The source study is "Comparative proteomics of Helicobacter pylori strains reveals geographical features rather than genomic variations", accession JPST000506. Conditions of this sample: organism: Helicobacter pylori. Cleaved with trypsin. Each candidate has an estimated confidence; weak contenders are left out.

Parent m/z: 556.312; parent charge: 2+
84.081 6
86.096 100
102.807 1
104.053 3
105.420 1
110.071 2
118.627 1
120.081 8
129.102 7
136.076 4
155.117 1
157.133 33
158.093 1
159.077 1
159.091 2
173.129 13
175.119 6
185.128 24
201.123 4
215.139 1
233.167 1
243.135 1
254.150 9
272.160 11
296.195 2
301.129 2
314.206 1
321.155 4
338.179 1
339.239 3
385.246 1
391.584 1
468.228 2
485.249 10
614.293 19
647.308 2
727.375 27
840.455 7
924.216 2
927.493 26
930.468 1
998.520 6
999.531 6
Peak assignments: [(86.096, "imm. L/I"), (120.081, "imm. F"), (136.076, "imm. Y"), (157.133, "a2"), (158.093, "y1-NH3"), (159.077, "int(AS)"), (173.129, "int(SL-CO)"), (175.119, "y1"), (185.128, "b2"), (201.123, "int(SL)"), (215.139, "int(LE-CO)"), (243.135, "int(LE)"), (254.150, "b3-H2O"), (272.160, "b3"), (296.195, "int(SLL-H2O)"), (314.206, "int(SLL)"), (321.155, "y2-NH3"), (338.179, "y2"), (385.246, "b4"), (468.228, "y3-NH3"), (485.249, "y3"), (614.293, "y4"), (727.375, "y5"), (840.455, "y6"), (927.493, "y7"), (998.520, "y8"), (999.531, "y8+i")]
Proposed peptides: {"LASLLEFYR": 0.99}
Modifications: none
Theoretical neutral mass: 1110.6073 Da
Backbone bonds with an ion: 8 of 8
Source protein: D-alanine--D-alanine ligase (ddl, P56191)
Protein positions: 105-113